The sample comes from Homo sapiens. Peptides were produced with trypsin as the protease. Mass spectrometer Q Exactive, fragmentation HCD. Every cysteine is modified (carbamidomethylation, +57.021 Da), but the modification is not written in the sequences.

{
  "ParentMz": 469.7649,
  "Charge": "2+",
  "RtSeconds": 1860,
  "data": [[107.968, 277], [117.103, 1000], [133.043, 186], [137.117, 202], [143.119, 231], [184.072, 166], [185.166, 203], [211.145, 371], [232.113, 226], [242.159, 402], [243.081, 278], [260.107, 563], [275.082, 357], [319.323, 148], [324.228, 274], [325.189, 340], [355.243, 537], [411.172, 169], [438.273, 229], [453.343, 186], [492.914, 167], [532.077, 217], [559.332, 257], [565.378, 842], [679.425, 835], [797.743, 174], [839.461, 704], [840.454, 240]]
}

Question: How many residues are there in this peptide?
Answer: Length: 8 residues.

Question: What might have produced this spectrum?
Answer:
* VCNPIISK(+8.01), probability 0.99

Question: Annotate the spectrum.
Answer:
133.043: imm. C(cam)
137.117: y1-H2O
211.145: int PI
232.113: a2
242.159: y2
260.107: b2
275.082: int CN
324.228: int PII
325.189: int NPI
355.243: y3
438.273: int NPII
565.378: y5
679.425: y6
839.461: y7

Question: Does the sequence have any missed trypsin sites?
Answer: No, none.

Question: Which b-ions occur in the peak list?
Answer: b2.

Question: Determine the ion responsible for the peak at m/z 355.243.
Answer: Peak m/z 355.243 -> y3: the last 3 residues (ISK), charge 1+.